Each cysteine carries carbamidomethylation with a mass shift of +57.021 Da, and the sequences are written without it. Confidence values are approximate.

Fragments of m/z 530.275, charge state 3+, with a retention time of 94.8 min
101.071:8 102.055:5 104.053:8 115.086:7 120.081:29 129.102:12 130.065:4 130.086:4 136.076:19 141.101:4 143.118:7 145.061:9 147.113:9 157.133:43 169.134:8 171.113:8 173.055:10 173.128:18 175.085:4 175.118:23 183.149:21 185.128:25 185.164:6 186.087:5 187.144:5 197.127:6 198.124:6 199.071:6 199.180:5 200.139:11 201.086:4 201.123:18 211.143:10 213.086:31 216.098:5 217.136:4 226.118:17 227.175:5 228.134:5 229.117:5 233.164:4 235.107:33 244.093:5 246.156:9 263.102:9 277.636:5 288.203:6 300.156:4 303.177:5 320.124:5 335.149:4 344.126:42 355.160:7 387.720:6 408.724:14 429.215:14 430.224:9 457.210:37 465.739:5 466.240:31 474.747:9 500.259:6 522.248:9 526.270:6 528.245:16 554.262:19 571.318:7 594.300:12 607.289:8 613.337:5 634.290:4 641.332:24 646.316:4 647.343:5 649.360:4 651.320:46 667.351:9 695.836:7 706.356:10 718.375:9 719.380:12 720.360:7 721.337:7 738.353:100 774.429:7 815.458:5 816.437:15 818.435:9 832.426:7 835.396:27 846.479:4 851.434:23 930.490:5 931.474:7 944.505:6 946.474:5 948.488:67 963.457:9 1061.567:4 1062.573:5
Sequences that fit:
1) LAPDMLPLSGQYQR (99%)
Modified residues: none | Theoretical neutral mass: 1587.8079 Da | Share of listed intensity explained: 48% | Observed mass: 1587.803 Da
Peaks accounted for: y1 +R = 175.118 | y2 +Q = 303.177 | y3 +Y = 466.240 | y4 +Q = 594.300 | y5 +G = 651.320 | y6 +S = 738.353 | y7 +L = 851.434 | y8 +P = 948.488 | y8^2 = 474.747 | y9 +L = 1061.567 | b2 +LA = 185.128 | b5 +PDM = 528.245 | b6 +L = 641.332 | y5-17 = 634.290 | y8-18^2 = 465.739 | a2 = 157.133 | a6 = 613.337 | internal PDM = 344.126 | internal PDML = 457.210 | internal PDMLP = 554.262 | internal PLSGQY = 646.316 | internal PDMLPL = 667.351 | imm Q = 101.071 | imm M = 104.053 | imm Y = 136.076 | y9 iso1 = 1062.573

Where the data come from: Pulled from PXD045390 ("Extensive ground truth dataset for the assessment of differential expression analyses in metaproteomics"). FASP (pure cultures, matrix 1) or S-Trap (matrices 2, 3) lysis and tryptic digestion, C18 desalting; peptides mixed at defined ratios; 1 µg on 75 cm C18 nanoLC, 140 min gradient, Orbitrap Exploris 480 DDA top15. The peptides result from digestion with trypsin. For these measurements the instrument was Orbitrap Exploris 480 and fragmentation was done by HCD.